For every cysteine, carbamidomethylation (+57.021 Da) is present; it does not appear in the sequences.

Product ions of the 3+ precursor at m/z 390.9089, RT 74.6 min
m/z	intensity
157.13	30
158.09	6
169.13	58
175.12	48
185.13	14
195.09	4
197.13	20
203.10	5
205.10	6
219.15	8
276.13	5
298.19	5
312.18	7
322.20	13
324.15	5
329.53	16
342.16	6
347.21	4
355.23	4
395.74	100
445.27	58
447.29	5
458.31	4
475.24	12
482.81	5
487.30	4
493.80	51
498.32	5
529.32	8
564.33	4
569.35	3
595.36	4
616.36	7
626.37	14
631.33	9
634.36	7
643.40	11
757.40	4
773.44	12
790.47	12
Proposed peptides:
  LAPVFGAALRR (confidence 0.99)
Elemental formula: C54H91N17O12 | Monoisotopic mass: 1169.7033 Da | Error: +1.3 ppm | From protein: Lipid-A-disaccharide synthase (lpxB, Q5LSU1) | Protein positions: 219-229 | Neutral mass: 1169.705 Da
Ions assigned:
157.13 a2
158.09 y1-NH3
169.13 PV-CO internal
175.12 y1
185.13 b2
197.13 PV internal
205.10 FG internal
276.13 FGA internal
322.20 y6^2+
329.53 y9^3+
395.74 y7^2+
445.27 y8^2+
493.80 y9^2+
498.32 y4-NH3
529.32 y10^2+
569.35 y5-NH3
626.37 y6-NH3
643.40 y6
773.44 y7-NH3
790.47 y7

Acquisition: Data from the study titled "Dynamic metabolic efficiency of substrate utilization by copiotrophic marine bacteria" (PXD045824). Species listed for the study: Alteromonas macleodii and Ruegeria pomeroyi DSS-3. Conditions of this sample: strain: DSS-3; material: cells; medium: glucose + acetate. The digest was prepared with trypsin. MS used: Orbitrap Fusion.